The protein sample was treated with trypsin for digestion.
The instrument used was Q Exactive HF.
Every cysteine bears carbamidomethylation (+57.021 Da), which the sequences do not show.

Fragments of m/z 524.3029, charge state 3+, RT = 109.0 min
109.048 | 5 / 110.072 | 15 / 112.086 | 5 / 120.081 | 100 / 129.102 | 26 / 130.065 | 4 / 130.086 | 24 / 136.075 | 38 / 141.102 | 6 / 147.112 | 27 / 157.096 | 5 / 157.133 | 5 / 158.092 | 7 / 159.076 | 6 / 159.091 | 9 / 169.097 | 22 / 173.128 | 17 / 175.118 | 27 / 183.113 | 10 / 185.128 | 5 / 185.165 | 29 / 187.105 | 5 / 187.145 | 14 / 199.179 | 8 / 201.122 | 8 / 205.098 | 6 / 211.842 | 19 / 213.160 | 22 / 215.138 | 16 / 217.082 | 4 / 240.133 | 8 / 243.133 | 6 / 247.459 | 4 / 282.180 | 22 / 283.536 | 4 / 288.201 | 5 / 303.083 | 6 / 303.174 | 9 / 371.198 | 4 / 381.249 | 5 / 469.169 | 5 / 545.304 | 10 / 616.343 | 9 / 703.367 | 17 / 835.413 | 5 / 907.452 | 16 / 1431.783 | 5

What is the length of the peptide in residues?
15 residues.

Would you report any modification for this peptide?
No, nothing to report.

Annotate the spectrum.
175.118 y1 +R, 303.174 y2 +Q, 545.304 y4 +LE, 616.343 y5 +A, 703.367 y6 +S, 907.452 y8 +GF, 213.160 b2 +VI, 381.249 b4 +AP, 158.092 y1-NH3, 185.165 a2, 240.133 internal APA, 282.180 internal IAP, 112.086 R-NH3 immonium, 120.081 F immonium

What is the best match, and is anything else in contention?
VIAPALVGFSALEQR
Probability correct: 99%
Other possibilities: none found

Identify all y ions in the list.
y1, y2, y4, y5, y6 and y8.

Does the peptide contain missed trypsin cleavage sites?
It has none.